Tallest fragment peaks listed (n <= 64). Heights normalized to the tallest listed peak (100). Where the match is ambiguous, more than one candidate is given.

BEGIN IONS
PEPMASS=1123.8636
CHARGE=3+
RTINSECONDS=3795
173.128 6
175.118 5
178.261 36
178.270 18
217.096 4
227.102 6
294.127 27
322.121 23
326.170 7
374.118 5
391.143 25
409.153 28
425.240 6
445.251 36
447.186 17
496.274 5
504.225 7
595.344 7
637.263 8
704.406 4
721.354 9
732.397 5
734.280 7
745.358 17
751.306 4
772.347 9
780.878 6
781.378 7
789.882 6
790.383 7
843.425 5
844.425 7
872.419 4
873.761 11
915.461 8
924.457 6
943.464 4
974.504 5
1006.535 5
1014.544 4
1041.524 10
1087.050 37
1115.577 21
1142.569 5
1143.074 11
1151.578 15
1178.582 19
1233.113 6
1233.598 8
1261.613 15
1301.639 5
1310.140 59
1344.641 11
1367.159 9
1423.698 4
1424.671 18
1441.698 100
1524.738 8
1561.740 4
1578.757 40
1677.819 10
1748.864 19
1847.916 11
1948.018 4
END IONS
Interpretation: C[+71.0371]FSIDNPGYEPEVVAVHPGGDTVAVGGADGNVR (75%)
Fragment assignments:
175.12 y1
445.25 y4
745.36 y8
844.43 y9
915.46 y10
1115.58 y12
1344.64 y15
1441.70 y16
721.35 y16(2+)
1578.76 y17
789.88 y17(2+)
1677.82 y18
1748.86 y19
1847.92 y20
1087.05 y23(2+)
1151.58 y24(2+)
1233.11 y25(2+)
1261.61 y26(2+)
1310.14 y27(2+)
1367.16 y28(2+)
1424.67 y29(2+)
1524.74 y31(2+)
322.12 b2
409.15 b3
637.26 b5
751.31 b6
1423.70 y16-18
1561.74 y17-17
780.88 y17-18(2+)
1142.57 y24-18(2+)
391.14 b3-18
504.23 b4-18
734.28 b6-17
294.13 a2
227.10 EP internal
326.17 PEV internal
425.24 PEVV internal
447.19 PGYE internal
496.27 PEVVA internal
595.34 PEVVAV internal
781.38 y17-18(2+) 13C
790.38 y17(2+) 13C
1143.07 y24-18(2+) 13C

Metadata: Experimental condition: organism: Papio (baboon). Digestion protease: trypsin. Mass spectrometer Orbitrap Fusion Lumos, fragmentation HCD.